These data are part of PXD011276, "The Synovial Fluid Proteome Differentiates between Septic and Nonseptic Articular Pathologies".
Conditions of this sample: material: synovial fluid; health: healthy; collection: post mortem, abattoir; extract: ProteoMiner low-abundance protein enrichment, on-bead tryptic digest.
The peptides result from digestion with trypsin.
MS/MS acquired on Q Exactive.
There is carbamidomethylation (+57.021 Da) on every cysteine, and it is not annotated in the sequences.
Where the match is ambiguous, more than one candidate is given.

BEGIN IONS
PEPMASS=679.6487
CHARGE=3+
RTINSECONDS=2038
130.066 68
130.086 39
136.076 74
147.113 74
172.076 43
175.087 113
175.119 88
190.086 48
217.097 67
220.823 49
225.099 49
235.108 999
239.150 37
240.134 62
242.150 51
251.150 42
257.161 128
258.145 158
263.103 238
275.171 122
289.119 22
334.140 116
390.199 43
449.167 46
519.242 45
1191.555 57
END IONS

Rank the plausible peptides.
DFADFIHSSNQQKEDQK
Conf.: 0.99

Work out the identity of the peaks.
ion	m/z
y1-NH3	130.086
y1	147.113
HS internal	225.099
a2	235.108
IH internal	251.150
y2-H2O	257.161
y2-NH3	258.145
b2	263.103
y2	275.171
b3	334.140
y3	390.199
b4	449.167
y4	519.242
y10	1191.555

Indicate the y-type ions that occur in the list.
y1, y2, y3, y4 and y10.

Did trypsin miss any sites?
1 skipped, after K13.

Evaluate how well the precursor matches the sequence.
The mass error is +0.4 ppm, as the calculated m/z is 679.6485.